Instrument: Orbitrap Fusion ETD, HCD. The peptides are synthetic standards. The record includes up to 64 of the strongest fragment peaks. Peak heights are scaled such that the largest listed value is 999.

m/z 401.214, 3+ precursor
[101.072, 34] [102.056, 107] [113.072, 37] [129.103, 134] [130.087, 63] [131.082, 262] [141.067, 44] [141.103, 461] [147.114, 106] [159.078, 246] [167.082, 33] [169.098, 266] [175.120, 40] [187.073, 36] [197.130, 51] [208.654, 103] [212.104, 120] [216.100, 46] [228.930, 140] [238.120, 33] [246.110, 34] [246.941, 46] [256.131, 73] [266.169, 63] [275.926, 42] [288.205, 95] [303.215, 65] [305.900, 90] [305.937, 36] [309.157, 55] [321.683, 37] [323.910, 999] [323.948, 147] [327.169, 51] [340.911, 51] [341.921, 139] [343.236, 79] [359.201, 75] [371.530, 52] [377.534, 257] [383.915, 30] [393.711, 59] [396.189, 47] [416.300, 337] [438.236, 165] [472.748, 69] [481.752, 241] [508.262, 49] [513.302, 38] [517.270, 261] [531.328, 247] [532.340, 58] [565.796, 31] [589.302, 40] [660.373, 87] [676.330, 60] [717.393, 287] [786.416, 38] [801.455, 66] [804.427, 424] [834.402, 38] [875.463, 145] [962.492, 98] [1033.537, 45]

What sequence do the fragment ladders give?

The 3+ precursor ion, m/z 401.214, has neutral mass 1200.620 Da.

y ladder (C-terminus first), start = water + proton (19.018):
y1 147.114: +128.096 = K
y2 303.215: +156.101 = R
y3 416.300: +113.085 = L/I
y4 531.328: +115.028 = D
y5 660.373: +129.045 = E
y6 717.393: +57.020 = G
y7 804.427: +87.034 = S
y8 875.463: +71.036 = A
y9 962.492: +87.029 = S
y10 1033.537: +71.045 = A
From the final y ion to the whole peptide (MH+): 168.09 = maybe A + P; order not shown

The b series is read from the N-terminus and starts from a proton (1.007):
b2 169.098: +168.091 = maybe A + P; order not shown
b4 327.169: +158.071 = maybe A + S, or G + T; order not shown

Sequence with mass gaps: <168.091>ASASGEDLRK. Leu and Ile weigh the same, so both are written L.

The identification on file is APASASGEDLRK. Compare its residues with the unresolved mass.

168.091 = AP (calculated 168.090)
The whole peptide comes to 1200.610 Da, against 1200.620 measured.

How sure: 99%
Explained peaks:
| m/z | ion |
|---|---|
| 141.103 | a2 |
| 804.427 | y7 |
| 416.300 | y3 |
| 717.393 | y6 |
| 169.098 | b2 |
| 131.082 | int. AS-CO |
| 517.270 | y10++ |
| 377.534 | y11+++ |
| 531.328 | y4 |
| 159.078 | int. AS |
| 481.752 | y9++ |
| 438.236 | y8++ |
| 875.463 | y8 |
| 129.103 | y1-H2O |
| 102.056 | Imm-E |
| 147.114 | y1 |
| 208.654 | y3++ |
| 962.492 | y9 |
| 660.373 | y5 |
| 359.201 | y6++ |
| 256.131 | int. PAS |
| 472.748 | y9-H2O++ |
| 303.215 | y2 |
| 266.169 | y4++ |
| 130.087 | y1-NH3 |
| 393.711 | y7-H2O++ |
| 532.340 | y4 M+1 |
| 309.157 | b4-H2O |
| 327.169 | b4 |
| 508.262 | y10-H2O++ |
| 216.100 | int. ASG |
| 1033.537 | y10 |
| 141.067 | int. AS-H2O |
| 786.416 | y7-H2O |
| 321.683 | y5-H2O++ |
| 187.073 | int. GE |
| 246.110 | int. SAS |
| 238.120 | int. PAS-H2O |
| 565.796 | y11++ |